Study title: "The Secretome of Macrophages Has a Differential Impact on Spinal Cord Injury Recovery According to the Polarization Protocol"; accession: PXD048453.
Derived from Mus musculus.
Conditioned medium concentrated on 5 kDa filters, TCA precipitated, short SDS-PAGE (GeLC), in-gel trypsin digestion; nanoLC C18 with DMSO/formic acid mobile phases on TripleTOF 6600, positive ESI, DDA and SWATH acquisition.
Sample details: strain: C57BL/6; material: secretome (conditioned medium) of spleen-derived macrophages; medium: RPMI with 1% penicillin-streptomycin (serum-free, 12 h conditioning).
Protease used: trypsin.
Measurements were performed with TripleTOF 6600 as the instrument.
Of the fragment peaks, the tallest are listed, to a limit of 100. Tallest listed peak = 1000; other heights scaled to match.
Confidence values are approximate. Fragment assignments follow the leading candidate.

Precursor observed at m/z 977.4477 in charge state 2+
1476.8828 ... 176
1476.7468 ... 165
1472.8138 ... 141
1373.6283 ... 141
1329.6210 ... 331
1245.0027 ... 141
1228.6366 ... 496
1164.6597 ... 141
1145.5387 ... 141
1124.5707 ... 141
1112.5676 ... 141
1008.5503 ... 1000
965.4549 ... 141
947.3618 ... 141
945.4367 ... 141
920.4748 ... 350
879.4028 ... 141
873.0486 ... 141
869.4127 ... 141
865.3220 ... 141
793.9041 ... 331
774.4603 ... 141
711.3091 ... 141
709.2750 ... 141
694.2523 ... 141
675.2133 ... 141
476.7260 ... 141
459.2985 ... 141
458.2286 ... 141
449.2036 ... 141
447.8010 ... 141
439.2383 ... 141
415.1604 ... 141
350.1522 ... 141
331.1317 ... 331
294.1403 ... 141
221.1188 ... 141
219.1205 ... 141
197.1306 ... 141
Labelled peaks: {"y4": 459.2985, "y7 +DVT": 774.4603, "y9 +SF": 1008.5503, "y11 +GY": 1228.6366, "y13 +FT": 1476.7468, "y15^2 +NM(+15.99)": 869.4127, "b3 +TDN": 331.1317, "b6-NH3": 709.2750, "int(SFDV)": 449.2036}
Peptide call: TDNM(+15.99)FTGYSFDVTNVVK (prob. 0.99)
Modifications: oxidation on M4
Calculated mass: 1952.8826 Da
Explained intensity: 36%
Bonds covered: 7 of 16
Source protein: Beta-mannosidase (Manba, A0A0R4J092)
Protein's organism: Mus musculus
Order not fixed by the main ion series: T1-D2, F5-T6, G7-Y8, S9-F10, D11-T13, N14-K17